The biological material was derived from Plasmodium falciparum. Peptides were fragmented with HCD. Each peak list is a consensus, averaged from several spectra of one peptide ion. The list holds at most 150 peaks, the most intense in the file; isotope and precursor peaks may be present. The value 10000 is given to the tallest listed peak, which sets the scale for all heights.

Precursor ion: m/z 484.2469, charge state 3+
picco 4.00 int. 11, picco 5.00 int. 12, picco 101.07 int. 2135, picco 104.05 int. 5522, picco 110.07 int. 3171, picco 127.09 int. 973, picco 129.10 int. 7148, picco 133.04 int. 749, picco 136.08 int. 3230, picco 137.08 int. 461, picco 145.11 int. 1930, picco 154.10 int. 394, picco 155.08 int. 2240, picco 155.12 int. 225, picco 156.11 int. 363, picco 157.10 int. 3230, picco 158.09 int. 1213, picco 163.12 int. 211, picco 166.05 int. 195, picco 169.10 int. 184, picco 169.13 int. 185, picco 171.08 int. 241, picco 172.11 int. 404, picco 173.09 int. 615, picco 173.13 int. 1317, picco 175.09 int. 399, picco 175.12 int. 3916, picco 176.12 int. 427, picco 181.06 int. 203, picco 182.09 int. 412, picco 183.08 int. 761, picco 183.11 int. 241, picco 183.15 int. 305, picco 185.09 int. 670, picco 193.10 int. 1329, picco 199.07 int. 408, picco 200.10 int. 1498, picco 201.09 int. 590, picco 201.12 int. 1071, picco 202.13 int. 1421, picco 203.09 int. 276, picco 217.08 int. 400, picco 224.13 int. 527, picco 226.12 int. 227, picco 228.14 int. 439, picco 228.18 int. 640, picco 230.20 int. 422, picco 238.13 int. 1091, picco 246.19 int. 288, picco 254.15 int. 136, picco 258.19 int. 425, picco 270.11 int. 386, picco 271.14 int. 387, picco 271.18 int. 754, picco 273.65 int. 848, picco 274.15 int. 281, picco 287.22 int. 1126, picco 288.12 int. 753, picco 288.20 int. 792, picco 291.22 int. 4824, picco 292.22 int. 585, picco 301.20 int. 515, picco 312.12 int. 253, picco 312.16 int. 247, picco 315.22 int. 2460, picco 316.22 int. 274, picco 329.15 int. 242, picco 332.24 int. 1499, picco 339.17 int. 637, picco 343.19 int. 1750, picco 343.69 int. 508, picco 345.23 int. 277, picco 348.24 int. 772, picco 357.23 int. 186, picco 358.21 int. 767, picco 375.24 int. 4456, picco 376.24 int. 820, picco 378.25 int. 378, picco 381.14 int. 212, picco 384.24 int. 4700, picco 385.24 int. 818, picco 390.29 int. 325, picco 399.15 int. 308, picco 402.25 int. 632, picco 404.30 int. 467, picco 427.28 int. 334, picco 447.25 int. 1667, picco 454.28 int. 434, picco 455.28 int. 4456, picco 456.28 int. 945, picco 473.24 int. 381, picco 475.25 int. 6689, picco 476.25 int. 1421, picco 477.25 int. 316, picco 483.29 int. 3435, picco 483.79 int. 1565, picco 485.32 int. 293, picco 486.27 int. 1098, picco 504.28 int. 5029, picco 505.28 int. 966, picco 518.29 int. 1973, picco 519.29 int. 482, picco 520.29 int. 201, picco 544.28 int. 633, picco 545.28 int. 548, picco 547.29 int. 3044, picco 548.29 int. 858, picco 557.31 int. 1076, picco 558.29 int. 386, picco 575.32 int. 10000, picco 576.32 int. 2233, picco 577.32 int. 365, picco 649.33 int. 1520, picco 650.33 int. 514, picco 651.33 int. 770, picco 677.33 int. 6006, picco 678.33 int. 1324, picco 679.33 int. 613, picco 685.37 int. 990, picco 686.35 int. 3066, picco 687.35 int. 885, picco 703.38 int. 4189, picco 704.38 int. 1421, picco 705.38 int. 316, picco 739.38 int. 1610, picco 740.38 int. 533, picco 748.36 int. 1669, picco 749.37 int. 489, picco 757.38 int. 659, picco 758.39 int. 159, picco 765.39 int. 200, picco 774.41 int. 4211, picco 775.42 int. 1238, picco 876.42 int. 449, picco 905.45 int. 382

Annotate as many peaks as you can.
175.12 y1 +R, 288.20 y2 +L, 375.24 y3 +S, 504.28 y4 +E, 575.32 y5 +A, 703.38 y6 +Q, 774.41 y7 +A, 905.45 y8 +M, 202.13 b1 +(itraq4)-G, 315.22 b2 +L, 475.25 b3 +C(cam), 677.33 b5 +AM, 748.36 b6 +A, 876.42 b7 +Q, 158.09 y1-NH3, 271.18 y2-NH3, 357.23 y3-H2O, 358.21 y3-NH3, 486.27 y4-H2O, 557.31 y5-H2O, 558.29 y5-NH3, 685.37 y6-H2O, 686.35 y6-NH3, 343.19 y6-H2O++, 757.38 y7-NH3, 287.22 a2, 447.25 a3, 649.33 a5, 172.11 internal AQ-CO, 173.09 internal AE-CO, 173.13 internal SL-CO, 175.09 internal AM-CO, 183.08 internal AE-H2O, 183.11 internal SL-H2O, 199.07 internal ES-H2O, 200.10 internal AQ, 201.09 internal AE, 201.12 internal SL, 203.09 internal AM, 217.08 internal ES, 270.11 internal AES-H2O, 271.14 internal AQA, 288.12 internal AES, 329.15 internal QAE, 101.07 Q immonium, 104.05 M immonium, 133.04 C(cam) immonium, 145.11 cleaved tag, 176.12 y1 isotope, 316.22 b2 isotope, 343.69 y6-H2O++ isotope, 376.24 y3 isotope, 476.25 b3 isotope, 477.25 b3 2nd isotope, 505.28 y4 isotope, 576.32 y5 isotope, 577.32 y5 2nd isotope, 650.33 a5 isotope, 678.33 b5 isotope, 679.33 b5 2nd isotope, 687.35 y6-NH3 isotope, 704.38 y6 isotope, 705.38 y6 2nd isotope, 749.37 b6 isotope, 758.39 y7-NH3 isotope, 775.42 y7 isotope

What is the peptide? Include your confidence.
(itraq4)-GLC(cam)AMAQAESLR
Probability: 0.99

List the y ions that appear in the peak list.
y1, y2, y3, y4, y5, y6, y7 and y8.